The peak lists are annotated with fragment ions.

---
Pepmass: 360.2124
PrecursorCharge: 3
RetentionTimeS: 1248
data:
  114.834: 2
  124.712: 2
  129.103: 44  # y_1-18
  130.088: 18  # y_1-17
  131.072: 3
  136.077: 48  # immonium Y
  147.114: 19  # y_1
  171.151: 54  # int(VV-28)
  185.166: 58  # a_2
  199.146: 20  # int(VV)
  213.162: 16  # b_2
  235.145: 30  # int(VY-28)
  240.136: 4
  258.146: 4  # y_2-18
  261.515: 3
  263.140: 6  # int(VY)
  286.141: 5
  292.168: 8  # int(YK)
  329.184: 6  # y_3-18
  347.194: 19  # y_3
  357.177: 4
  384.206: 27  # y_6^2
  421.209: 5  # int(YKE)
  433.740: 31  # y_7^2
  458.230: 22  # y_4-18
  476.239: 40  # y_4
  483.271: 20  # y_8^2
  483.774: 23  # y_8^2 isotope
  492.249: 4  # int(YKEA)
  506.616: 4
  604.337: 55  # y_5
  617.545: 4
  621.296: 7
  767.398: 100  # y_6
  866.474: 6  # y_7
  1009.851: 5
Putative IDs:
1. IVVYKEAEK (confidence 0.99)
PTMs: none
Elemental formula: C50H83N11O15
Bonds covered: 7 of 8
Protein: WD repeat-containing protein WRAP73 (WRAP73, Q9P2S5)
Protein's organism: Homo sapiens
Precursor neutral mass: 1077.615 Da
Residues the ladder does not order: A7-E8

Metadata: The material is from Homo sapiens. The digestion used trypsin. The experiment used HCD for fragmentation.